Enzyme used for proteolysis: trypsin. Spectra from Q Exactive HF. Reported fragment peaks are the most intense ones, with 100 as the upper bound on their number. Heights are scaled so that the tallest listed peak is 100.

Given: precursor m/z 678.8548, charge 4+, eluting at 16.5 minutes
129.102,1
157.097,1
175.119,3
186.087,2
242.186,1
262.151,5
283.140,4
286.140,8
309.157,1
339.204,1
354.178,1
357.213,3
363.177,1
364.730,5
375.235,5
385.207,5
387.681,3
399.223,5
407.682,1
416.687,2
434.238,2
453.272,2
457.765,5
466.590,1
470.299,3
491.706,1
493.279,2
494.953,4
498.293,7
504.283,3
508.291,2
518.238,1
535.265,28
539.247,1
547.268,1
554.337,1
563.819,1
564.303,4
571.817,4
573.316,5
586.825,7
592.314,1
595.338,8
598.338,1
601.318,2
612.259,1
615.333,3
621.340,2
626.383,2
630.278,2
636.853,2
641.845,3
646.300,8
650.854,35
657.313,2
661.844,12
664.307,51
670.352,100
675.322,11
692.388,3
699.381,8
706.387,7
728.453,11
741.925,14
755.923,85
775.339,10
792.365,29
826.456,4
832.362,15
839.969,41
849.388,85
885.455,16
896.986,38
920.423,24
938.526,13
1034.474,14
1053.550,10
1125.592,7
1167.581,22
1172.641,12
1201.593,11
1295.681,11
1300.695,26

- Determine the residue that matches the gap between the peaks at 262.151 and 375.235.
  The peaks are 113.084 apart, matching leucine or isoleucine (L/I) with residue mass 113.084.

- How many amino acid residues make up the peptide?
  The peptide is 25 residues long.

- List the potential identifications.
  VGEVLKPNTPHQPLPANAGQEC[Carbamidomethyl]LSR [0.99]

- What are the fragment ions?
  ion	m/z
y(1)	175.119
y(2)	262.151
y(3)	375.235
y(4)	535.265
y(5)	664.307
y(6)	792.365
y(7)	849.388
y(8)	920.423
y(9)	1034.474
b(2)	157.097
b(3)	286.140
b(4)	385.207
b(5)	498.293
b(6)	626.383
b(9)	938.526
b(11)	1172.641
b(11)²⁺	586.825
b(12)	1300.695
b(12)²⁺	650.854
b(12)³⁺	434.238
b(13)²⁺	699.381
b(13)³⁺	466.590
b(14)²⁺	755.923
b(14)³⁺	504.283
b(16)²⁺	839.969
b(17)²⁺	896.986
y(4)-NH3	518.238
y(5)-H2O	646.300
y(6)-NH3	775.339
y(6)-H2O²⁺	387.681
y(7)-NH3	832.362
y(7)-NH3²⁺	416.687
b(12)-H2O²⁺	641.845
a(2)	129.102
a(4)	357.213
a(5)	470.299
int(AN)	186.087
int(LK)	242.186
int(PAN)	283.140
int(QPL)	339.204
int(PANA)	354.178
int(PHQ)	363.177
int(GEVL)	399.223
int(PLPAN)	493.279
int(PHQPL)	573.316
int(PNTPHQ)	675.322

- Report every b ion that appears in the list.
  b2, b3, b4, b5, b6, b9, b11, b12, b13, b14, b16 and b17.

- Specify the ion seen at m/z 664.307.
  At m/z 664.307: y(5), corresponding to the last 5 residues (ECLSR), charge 1+.

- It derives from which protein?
  Succinate dehydrogenase [ubiquinone] flavoprotein subunit, mitochondrial (PPAR00522_LOCUS1263, A0A7S0UQ10, Polytomella parva), residues 447 to 471.

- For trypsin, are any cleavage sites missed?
  None.